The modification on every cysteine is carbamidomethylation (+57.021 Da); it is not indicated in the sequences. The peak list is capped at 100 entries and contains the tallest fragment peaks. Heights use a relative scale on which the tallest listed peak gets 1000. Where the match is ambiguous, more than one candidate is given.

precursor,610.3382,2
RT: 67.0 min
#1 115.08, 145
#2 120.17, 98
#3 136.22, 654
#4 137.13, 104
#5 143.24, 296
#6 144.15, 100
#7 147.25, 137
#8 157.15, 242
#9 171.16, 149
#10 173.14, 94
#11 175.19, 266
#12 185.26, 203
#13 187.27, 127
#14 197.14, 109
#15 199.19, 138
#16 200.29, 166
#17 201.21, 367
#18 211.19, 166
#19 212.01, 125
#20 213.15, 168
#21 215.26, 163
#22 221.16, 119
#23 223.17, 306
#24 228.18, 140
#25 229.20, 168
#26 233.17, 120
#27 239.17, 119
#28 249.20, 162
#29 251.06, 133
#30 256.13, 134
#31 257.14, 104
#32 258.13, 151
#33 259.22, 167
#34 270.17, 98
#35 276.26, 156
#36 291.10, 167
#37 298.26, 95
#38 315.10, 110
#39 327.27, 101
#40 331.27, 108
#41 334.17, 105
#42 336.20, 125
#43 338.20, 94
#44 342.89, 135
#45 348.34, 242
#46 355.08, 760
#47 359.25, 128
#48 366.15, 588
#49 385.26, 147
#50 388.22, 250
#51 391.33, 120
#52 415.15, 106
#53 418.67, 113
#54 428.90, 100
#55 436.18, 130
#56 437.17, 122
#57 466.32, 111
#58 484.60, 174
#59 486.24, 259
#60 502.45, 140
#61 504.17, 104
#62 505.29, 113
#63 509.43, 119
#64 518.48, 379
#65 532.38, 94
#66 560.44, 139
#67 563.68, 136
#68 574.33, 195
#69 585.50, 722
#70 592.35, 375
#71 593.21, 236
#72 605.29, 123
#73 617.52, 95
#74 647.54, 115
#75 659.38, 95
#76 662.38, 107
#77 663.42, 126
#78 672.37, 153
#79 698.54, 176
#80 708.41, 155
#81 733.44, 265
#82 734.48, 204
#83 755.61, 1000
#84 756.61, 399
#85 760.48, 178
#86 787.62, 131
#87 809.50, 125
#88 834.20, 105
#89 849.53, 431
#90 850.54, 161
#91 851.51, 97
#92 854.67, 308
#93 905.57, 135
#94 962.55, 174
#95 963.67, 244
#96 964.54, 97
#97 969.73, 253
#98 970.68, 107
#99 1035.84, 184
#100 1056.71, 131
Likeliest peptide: YSDVGLVTPLR (firm)
Mods: none
Elemental formula: C55H90N14O17
Theoretical neutral mass: 1218.6608 Da
Precursor error: +0.8 ppm
Bonds covered: 7 of 10
Precursor neutral mass: 1218.662 Da
Order not shown by the fragments: V7-L10
Fragment annotation:
y1 175.19
y5 585.50
y6 698.54
y7 755.61
y8 854.67
y9 969.73
y10 1056.71
b3 366.15
b2-H2O 233.17
a2 223.17
a3 338.20
y7+i 756.61
y9+i 970.68

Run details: Enzymatic digestion was performed using trypsin. Fragmentation: HCD. Fragment masses are of low resolution, good to about 0.5 m/z.